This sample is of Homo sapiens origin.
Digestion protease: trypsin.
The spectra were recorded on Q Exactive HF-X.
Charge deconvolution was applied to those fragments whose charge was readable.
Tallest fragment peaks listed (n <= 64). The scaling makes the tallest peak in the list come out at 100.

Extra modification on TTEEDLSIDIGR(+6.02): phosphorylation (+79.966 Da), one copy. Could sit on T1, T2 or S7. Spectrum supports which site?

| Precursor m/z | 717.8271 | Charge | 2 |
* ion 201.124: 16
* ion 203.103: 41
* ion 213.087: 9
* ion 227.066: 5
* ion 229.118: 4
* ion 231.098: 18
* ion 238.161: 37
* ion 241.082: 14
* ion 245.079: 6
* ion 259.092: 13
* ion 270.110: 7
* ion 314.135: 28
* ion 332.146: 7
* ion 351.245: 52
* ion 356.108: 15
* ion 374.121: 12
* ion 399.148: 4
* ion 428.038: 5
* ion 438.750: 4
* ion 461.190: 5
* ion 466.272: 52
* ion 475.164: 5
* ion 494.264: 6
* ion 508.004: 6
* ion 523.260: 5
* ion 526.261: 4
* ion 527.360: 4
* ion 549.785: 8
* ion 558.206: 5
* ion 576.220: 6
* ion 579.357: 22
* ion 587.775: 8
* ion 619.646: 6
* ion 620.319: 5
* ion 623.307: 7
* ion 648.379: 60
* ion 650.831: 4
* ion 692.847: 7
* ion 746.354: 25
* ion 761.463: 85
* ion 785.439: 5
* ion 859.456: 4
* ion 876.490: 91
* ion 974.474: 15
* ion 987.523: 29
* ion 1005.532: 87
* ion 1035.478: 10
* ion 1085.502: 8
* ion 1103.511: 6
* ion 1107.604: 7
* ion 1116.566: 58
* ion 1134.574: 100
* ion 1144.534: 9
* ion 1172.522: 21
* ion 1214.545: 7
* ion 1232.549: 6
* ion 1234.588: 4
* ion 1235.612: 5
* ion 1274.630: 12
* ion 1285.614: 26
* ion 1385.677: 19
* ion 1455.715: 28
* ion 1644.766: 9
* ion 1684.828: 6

The answer is S7, corresponding to TTEEDLS(+79.97)IDIGR(+6.02). b2 at 203.103, y6 at 746.354 and y8 at 974.474 will fit S7 but will not fit T2. Placement on S7 fits b2 at 203.103, y6 at 746.354 and y8 at 974.474; placement on T1 does not.

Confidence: 99%
Ions assigned: {"201.124": "internal DL-28", "203.103": "b2", "213.087": "internal TE-18", "227.066": "internal ED-18", "229.118": "internal DL", "231.098": "internal TE", "238.161": "y2", "241.082": "internal EE-18", "245.079": "internal ED", "259.092": "internal EE", "314.135": "b3-18", "332.146": "b3", "351.245": "y3", "356.108": "internal EED-18", "374.121": "internal EED", "438.750": "y8-98^2", "461.190": "b4", "466.272": "y4", "558.206": "b5-18", "576.220": "b5", "579.357": "y5", "648.379": "y6-98", "746.354": "y6", "761.463": "y7-98", "876.490": "y8-98", "974.474": "y8", "1005.532": "y9-98", "1085.502": "y9-18", "1103.511": "y9", "1134.574": "y10-98", "1214.545": "y10-18", "1232.549": "y10", "1235.612": "y11-98"}